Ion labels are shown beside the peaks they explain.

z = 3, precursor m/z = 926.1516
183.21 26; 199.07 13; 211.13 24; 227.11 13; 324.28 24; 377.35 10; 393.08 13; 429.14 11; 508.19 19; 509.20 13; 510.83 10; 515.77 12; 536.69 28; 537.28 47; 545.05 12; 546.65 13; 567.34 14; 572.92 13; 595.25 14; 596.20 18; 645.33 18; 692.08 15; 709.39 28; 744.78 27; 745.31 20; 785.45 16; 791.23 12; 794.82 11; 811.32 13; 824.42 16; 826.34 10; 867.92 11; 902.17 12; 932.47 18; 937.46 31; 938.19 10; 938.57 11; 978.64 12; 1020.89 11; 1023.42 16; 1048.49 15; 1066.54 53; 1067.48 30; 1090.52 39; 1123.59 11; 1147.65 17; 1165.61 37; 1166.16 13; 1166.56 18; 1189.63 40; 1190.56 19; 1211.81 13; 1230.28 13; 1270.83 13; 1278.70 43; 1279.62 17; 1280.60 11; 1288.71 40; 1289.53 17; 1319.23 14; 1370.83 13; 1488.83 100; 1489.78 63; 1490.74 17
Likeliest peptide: no reliable match

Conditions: Protein cleavage by trypsin. The instrument was Orbitrap Fusion. Fragments were measured at unit resolution, so match them within 0.5 m/z.